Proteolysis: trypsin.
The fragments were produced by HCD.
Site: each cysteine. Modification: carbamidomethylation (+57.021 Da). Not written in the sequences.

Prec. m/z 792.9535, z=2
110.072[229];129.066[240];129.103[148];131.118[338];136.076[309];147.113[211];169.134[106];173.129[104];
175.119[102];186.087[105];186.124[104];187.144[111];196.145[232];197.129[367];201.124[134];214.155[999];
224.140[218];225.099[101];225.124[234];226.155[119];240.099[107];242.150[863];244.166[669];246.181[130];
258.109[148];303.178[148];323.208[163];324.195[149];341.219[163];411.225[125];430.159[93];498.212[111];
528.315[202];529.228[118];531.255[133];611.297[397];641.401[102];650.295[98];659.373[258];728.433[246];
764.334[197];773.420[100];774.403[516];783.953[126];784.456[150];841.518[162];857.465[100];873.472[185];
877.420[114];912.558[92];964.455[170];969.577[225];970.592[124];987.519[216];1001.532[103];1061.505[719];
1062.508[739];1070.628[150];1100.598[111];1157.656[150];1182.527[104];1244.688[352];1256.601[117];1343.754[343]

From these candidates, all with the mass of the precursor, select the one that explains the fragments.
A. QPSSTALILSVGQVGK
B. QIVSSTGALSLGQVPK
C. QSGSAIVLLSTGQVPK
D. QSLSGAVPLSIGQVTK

QIVSSTGALSLGQVPK, labeled B.

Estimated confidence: high
Annotated peaks:
internal GA 129.07
y1-H2O 129.10
y1 147.11
internal VP-CO 169.13
internal LS-CO 173.13
internal GQ 186.09
internal VP 197.13
internal LS 201.12
a2 214.16
b2-H2O 224.14
b2-NH3 225.12
y2-H2O 226.16
b2 242.15
y2 244.17
b3-H2O 323.21
b3-NH3 324.20
b3 341.22
b4-NH3 411.23
y5 528.32
y6 641.40
y7 728.43
prec-H2O²⁺ 783.95
prec-H2O²⁺ iso1 784.46
y8 841.52
y9 912.56
y10 969.58
y11 1070.63
y12 1157.66
y13 1244.69
y14 1343.75
Probable co-eluting peptide: MAASHLPESEQMPSLNSMEQR [z=3] - y1 175.12, y2 303.18, b5 498.21, b6 611.30, y5 650.30, y6 764.33, y7 877.42, y8 964.46, y9 1061.51